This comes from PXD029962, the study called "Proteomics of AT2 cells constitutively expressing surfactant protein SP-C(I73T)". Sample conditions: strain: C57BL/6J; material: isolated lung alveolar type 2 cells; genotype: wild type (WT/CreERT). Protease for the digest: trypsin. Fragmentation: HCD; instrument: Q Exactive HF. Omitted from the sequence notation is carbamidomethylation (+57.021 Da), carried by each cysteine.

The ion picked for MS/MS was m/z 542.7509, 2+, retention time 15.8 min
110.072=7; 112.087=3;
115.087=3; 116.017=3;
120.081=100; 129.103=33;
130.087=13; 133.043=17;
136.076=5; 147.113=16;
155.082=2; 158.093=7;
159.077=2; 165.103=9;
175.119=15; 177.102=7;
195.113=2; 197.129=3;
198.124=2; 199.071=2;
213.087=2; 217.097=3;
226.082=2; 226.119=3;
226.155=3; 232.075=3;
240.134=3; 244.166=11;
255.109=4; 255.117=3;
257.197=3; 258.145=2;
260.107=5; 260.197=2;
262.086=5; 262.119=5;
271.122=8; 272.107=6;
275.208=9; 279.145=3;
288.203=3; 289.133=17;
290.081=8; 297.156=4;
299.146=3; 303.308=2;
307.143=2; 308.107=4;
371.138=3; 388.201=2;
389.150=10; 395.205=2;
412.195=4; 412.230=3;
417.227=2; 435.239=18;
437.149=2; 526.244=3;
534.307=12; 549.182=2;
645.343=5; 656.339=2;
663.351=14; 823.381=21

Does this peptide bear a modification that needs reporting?
None to report.

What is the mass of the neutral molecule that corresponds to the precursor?
It comes to 1083.487 Da, via (m/z − 1.00728) × 2.

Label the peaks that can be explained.
* 147.113 = y1 +K
* 275.208 = y2 +K
* 435.239 = y3 +C
* 534.307 = y4 +V
* 663.351 = y5 +E
* 823.381 = y6 +C
* 412.195 = y6 2+
* 262.119 = b3 +GGF
* 129.103 = y1-H2O
* 130.087 = y1-NH3
* 257.197 = y2-H2O
* 417.227 = y3-H2O
* 645.343 = y5-H2O
* 260.107 = VC internal
* 262.086 = CE-CO internal
* 289.133 = CK internal
* 290.081 = CE internal
* 308.107 = FC internal
* 371.138 = CEV-H2O internal
* 388.201 = VCK internal
* 389.150 = CEV internal
* 437.149 = FCE internal
* 549.182 = CEVC internal
* 120.081 = imm F
* 133.043 = imm C(cam)

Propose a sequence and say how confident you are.
GGFCEVCKK
Reliability: 99%

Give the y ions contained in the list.
y1, y2, y3, y4, y5 and y6.